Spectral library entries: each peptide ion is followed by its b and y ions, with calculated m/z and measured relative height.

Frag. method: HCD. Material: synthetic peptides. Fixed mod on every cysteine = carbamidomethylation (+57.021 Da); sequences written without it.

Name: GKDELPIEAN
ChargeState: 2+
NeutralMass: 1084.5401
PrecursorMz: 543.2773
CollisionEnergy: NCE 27
mz: [133.061, 186.124, 204.098, 301.151, 320.669, 333.140, 441.732, 446.225, 477.251, 543.277, 640.330, 753.414, 882.457, 953.494]
intensity: [27.0, 3.0, 13.0, 4.0, 4.0, 5.0, 5.0, 2.0, 6.0, 100.0, 3.0, 13.0, 22.0, 17.0]
ion: ["y1", "b2", "y2", "b3", "b6²⁺", "y3", "b8²⁺", "y4", "b9²⁺", "y5", "b6", "b7", "b8", "b9"]

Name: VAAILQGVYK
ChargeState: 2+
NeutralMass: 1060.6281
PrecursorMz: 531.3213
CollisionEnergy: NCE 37
mz: [147.113, 171.113, 242.150, 310.176, 354.208, 355.234, 409.245, 466.266, 594.325, 653.398, 707.409, 820.493, 891.530, 962.567]
intensity: [12.0, 100.0, 71.0, 41.0, 1.0, 8.0, 8.0, 46.0, 25.0, 3.0, 65.0, 20.0, 34.0, 18.0]
ion: ["y1", "b2", "b3", "y2", "y6²⁺", "b4", "y3", "y4", "y5", "b7", "y6", "y7", "y8", "y9"]

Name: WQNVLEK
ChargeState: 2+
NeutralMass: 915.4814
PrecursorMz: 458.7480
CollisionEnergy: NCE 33
mz: [147.113, 276.155, 315.145, 389.239, 429.188, 488.308, 528.257, 602.351, 730.409]
intensity: [100.0, 79.5, 31.8, 95.5, 13.6, 34.1, 6.8, 97.7, 90.9]
ion: ["y1", "y2", "b2", "y3", "b3", "y4", "b4", "y5", "y6"]

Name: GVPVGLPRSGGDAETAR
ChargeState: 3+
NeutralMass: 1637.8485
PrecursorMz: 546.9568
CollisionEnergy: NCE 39
mz: [157.097, 175.119, 246.156, 254.150, 347.204, 476.246, 547.283, 558.773, 615.315, 643.826, 693.360, 719.332, 741.887, 776.353, 863.385]
intensity: [4.0, 15.0, 1.0, 11.0, 8.0, 2.0, 27.0, 21.0, 4.0, 100.0, 58.0, 1.0, 21.0, 3.0, 8.0]
ion: ["b2", "y1", "y2", "b3", "y3", "y4", "y5", "y11²⁺", "y12²⁺", "y13²⁺", "y14²⁺", "y7", "y15²⁺", "y8", "y9"]

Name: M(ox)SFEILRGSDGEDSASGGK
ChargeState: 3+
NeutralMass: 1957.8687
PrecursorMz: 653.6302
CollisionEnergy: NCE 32
mz: [147.113, 204.134, 235.075, 261.156, 348.188, 382.143, 419.225, 506.257, 511.186, 611.768, 621.284, 668.310, 724.852, 750.326, 789.374, 807.348, 862.908, 906.424, 1009.407, 1066.428]
intensity: [15.0, 12.0, 38.0, 23.0, 26.0, 17.0, 8.0, 29.0, 5.0, 18.0, 22.0, 53.0, 73.0, 4.0, 100.0, 24.0, 79.0, 39.0, 2.0, 8.0]
ion: ["y1", "y2", "b2", "y3", "y4", "b3", "y5", "y6", "b4", "y13²⁺", "y7", "y14²⁺", "y15²⁺", "y8", "y16²⁺", "y9", "y17²⁺", "y18²⁺", "y11", "y12"]

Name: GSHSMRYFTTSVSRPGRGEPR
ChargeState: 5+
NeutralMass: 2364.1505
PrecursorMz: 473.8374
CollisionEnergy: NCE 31
mz: [145.061, 175.119, 256.809, 272.172, 282.120, 328.650, 337.853, 369.152, 384.709, 399.886, 410.182, 433.569, 458.236, 467.252, 483.716, 506.276, 516.274, 555.810, 570.629, 599.326, 649.850, 695.353, 700.374]
intensity: [12.0, 20.0, 2.0, 100.0, 15.0, 9.0, 1.0, 5.0, 21.0, 6.0, 4.0, 15.0, 15.0, 89.0, 6.0, 6.0, 24.0, 2.0, 16.0, 6.0, 4.0, 6.0, 3.0]
ion: ["b2", "y1", "y7³⁺", "y2", "b3", "b6²⁺", "y9³⁺", "b4", "y7²⁺", "y11³⁺", "b7²⁺", "y12³⁺", "y4", "y13³⁺", "b8²⁺", "y9²⁺", "y14³⁺", "y10²⁺", "y15³⁺", "y11²⁺", "y12²⁺", "y18³⁺", "y13²⁺"]

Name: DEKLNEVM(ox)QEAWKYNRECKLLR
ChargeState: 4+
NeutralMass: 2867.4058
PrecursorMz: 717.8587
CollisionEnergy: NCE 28
mz: [175.119, 245.077, 486.256, 626.335, 681.008, 690.382, 729.341, 783.422, 795.060, 818.941, 832.754, 875.453, 883.462, 947.491, 1021.009]
intensity: [25.0, 25.0, 50.0, 75.0, 50.0, 75.0, 50.0, 75.0, 100.0, 100.0, 100.0, 25.0, 50.0, 50.0, 50.0]
ion: ["y1", "b2", "b4", "y9²⁺", "y15³⁺", "y10²⁺", "b6", "y11²⁺", "y18³⁺", "y12²⁺", "y19³⁺", "y20³⁺", "y13²⁺", "y14²⁺", "y15²⁺"]

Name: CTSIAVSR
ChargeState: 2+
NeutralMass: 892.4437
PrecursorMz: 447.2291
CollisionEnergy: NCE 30
mz: [175.119, 262.086, 262.151, 349.118, 361.219, 432.257, 545.341, 632.373, 733.420]
intensity: [13.0, 21.0, 11.0, 7.0, 15.0, 60.0, 26.0, 100.0, 18.0]
ion: ["y1", "b2", "y2", "b3", "y3", "y4", "y5", "y6", "y7"]

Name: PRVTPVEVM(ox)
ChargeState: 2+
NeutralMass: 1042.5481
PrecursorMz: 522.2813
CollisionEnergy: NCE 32
mz: [166.053, 254.161, 265.122, 276.169, 325.703, 353.230, 390.224, 394.164, 454.277, 590.285, 650.398, 779.441, 878.509]
intensity: [91.0, 7.0, 33.0, 5.0, 3.0, 2.0, 7.0, 1.0, 12.0, 4.0, 24.0, 100.0, 23.0]
ion: ["y1", "b2", "y2", "b5²⁺", "b6²⁺", "b3", "b7²⁺", "y3", "b4", "y5", "b6", "b7", "b8"]

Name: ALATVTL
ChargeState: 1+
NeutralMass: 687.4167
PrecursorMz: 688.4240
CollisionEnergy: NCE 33
mz: [185.128, 233.150, 256.166, 332.218, 357.213, 456.282, 557.329]
intensity: [100.0, 71.4, 69.0, 7.1, 85.7, 19.0, 9.5]
ion: ["b2", "y2", "b3", "y3", "b4", "b5", "b6"]

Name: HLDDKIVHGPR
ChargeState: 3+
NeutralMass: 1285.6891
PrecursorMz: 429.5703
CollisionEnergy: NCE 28
mz: [175.119, 233.630, 251.150, 272.172, 283.164, 329.193, 339.706, 361.695, 366.177, 403.753, 411.229, 461.267, 466.252, 479.759, 481.204, 518.780, 565.320, 575.322, 609.299, 678.405, 722.383, 821.452]
intensity: [10.0, 50.0, 37.0, 8.0, 20.0, 65.0, 7.0, 16.0, 14.0, 23.0, 24.0, 28.0, 100.0, 29.0, 22.0, 38.0, 72.0, 45.0, 34.0, 18.0, 11.0, 12.0]
ion: ["y1", "y4²⁺", "b2", "y2", "y5²⁺", "y3", "y6²⁺", "b6²⁺", "b3", "y7²⁺", "b7²⁺", "y8²⁺", "y4", "b8²⁺", "b4", "y9²⁺", "y5", "y10²⁺", "b5", "y6", "b6", "b7"]

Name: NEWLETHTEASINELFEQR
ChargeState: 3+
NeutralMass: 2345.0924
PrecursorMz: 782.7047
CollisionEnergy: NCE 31
mz: [175.119, 244.093, 303.178, 430.172, 432.220, 579.289, 692.373, 787.384, 821.415, 837.908, 884.413, 902.429, 935.458, 958.971, 1048.542, 1052.011, 1135.574, 1140.496, 1206.611, 1211.533, 1298.565, 1335.654, 1436.702, 1573.760]
intensity: [25.0, 64.0, 40.0, 34.0, 22.0, 65.0, 56.0, 11.0, 39.0, 8.0, 6.0, 7.0, 100.0, 10.0, 16.0, 18.0, 25.0, 6.0, 20.0, 6.0, 7.0, 18.0, 23.0, 5.0]
ion: ["y1", "b2", "y2", "b3", "y3", "y4", "y5", "y13²⁺", "y6", "y14²⁺", "b15²⁺", "y15²⁺", "y7", "y16²⁺", "y8", "y17²⁺", "y9", "b9", "y10", "b10", "b11", "y11", "y12", "y13"]

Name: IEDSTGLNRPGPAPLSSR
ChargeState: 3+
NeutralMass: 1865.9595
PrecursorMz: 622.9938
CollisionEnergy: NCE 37
mz: [175.119, 243.134, 262.151, 280.164, 349.183, 358.161, 441.246, 462.267, 519.296, 559.320, 576.318, 630.357, 632.860, 661.370, 711.894, 727.410, 755.410, 784.431, 812.924, 877.445, 881.484]
intensity: [10.0, 20.0, 2.0, 2.0, 3.0, 6.0, 4.0, 2.0, 4.0, 12.0, 11.0, 2.0, 8.0, 43.0, 25.0, 5.0, 70.0, 5.0, 100.0, 49.0, 40.0]
ion: ["y1", "b2", "y2", "y5²⁺", "y3", "b3", "y9²⁺", "y4", "y10²⁺", "y5", "y11²⁺", "y6", "y12²⁺", "y13²⁺", "y14²⁺", "y7", "y15²⁺", "y8", "y16²⁺", "y17²⁺", "y9"]